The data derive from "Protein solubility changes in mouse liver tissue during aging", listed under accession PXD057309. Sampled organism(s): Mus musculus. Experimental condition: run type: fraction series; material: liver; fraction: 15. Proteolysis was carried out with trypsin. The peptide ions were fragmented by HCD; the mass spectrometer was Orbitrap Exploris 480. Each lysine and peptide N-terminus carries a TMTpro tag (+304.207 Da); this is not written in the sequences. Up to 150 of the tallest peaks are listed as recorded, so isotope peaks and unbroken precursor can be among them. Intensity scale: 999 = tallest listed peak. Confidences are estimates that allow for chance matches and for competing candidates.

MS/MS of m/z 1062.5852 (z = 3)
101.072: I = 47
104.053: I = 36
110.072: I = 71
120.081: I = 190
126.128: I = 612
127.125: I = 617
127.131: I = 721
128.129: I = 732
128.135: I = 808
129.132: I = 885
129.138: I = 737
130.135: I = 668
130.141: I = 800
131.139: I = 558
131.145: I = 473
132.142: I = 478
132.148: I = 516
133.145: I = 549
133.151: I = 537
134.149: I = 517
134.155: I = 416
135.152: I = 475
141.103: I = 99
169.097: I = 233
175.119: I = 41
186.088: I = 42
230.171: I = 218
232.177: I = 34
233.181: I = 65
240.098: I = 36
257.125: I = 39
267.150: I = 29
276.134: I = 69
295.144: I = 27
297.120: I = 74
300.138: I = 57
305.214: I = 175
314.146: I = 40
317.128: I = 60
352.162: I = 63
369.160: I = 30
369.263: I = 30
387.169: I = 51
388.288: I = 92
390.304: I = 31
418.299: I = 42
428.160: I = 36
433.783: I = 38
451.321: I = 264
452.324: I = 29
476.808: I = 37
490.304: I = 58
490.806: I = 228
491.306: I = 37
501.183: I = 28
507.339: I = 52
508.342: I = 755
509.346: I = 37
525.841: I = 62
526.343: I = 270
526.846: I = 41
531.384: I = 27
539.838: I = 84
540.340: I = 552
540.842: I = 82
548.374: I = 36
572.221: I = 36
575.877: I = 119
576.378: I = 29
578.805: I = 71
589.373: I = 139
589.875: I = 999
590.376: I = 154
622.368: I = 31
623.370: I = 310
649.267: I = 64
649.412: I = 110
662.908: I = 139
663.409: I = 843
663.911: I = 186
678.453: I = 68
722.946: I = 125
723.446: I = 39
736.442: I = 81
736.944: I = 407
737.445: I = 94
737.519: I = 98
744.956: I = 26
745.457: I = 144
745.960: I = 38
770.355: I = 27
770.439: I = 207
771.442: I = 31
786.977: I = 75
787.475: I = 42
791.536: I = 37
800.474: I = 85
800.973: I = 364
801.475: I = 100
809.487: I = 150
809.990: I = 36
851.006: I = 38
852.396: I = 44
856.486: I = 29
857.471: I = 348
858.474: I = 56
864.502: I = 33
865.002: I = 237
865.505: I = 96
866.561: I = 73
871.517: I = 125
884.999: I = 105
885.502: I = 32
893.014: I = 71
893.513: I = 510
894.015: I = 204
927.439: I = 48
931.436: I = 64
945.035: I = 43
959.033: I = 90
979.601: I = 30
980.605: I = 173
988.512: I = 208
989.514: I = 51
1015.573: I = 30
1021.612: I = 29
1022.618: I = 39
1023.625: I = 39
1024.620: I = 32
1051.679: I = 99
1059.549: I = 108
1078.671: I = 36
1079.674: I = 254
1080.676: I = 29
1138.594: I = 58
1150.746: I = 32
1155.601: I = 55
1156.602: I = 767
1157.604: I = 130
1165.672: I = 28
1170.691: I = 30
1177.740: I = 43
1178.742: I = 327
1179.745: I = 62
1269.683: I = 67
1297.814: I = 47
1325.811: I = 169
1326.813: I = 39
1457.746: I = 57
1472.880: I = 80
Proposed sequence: KENVVFFQQGMLPAMSFDGK
Confidence in the match: very high, 99%
Elemental formula: C127[13C]21H232N28[15N]6O38S2 | Theoretical neutral mass: 3184.7235 Da | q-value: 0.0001 | From protein: UDP-N-acetylhexosamine pyrophosphorylase (Uap1, Q91YN5) | Location: 188-207 | Species: Mus musculus
Fragment annotation: y1 (451.321), y2 (508.342), y3 (623.370), y4 (770.439), y5 (857.471), y6 (988.512), y7 (1059.549), y8 (1156.602), y8²⁺ (578.805), y9 (1269.683), y11 (1457.746), b1 (737.519), b1²⁺ (369.263), b2 (866.561), b2²⁺ (433.783), b3 (980.605), b3²⁺ (490.806), b4 (1079.674), b4²⁺ (540.340), b5 (1178.742), b5²⁺ (589.875), b6 (1325.811), b6²⁺ (663.409), b7 (1472.880), b7²⁺ (736.944), b8²⁺ (800.973), b9²⁺ (865.002), b10²⁺ (893.513), b11²⁺ (959.033), b12²⁺ (1015.573), y8-H2O (1138.594), b9-NH3²⁺ (856.486), b10-NH3²⁺ (884.999), a4 (1051.679), a5 (1150.746), a6 (1297.814), internal PA-CO (141.103), internal PA (169.097), internal QG (186.088), internal QQ (257.125), internal FF-CO (267.150), internal FQ (276.134), internal FF (295.144), internal PAM (300.138), internal QQG (314.146), internal QGM (317.128), internal PAMS (387.169), internal PAMSFD (649.267), imm. Q (101.072), imm. M (104.053), imm. F (120.081), whole tag (305.214), tag reporter (126.128), tag reporter (127.125), tag reporter (127.131), tag reporter (128.129), tag reporter (128.135), tag reporter (129.132), tag reporter (129.138), tag reporter (130.135), tag reporter (130.141), tag reporter (131.139), tag reporter (131.145), tag reporter (132.142), tag reporter (132.148), tag reporter (133.145), tag reporter (133.151), tag reporter (134.149), tag reporter (134.155), tag reporter (135.152), y1+i (452.324), b3²⁺+i (491.306), y2+i (509.346), b4²⁺+i (540.842), b5²⁺+i (590.376), b6²⁺+i (663.911), b7²⁺+i (737.445), y4+i (771.442), b8²⁺+i (801.475), y5+i (858.474), b9²⁺+i (865.505), b10-NH3²⁺+i (885.502), b10²⁺+i (894.015), y6+i (989.514), b4+i (1080.676), y8+i (1157.604), b5+i (1179.745), b6+i (1326.813)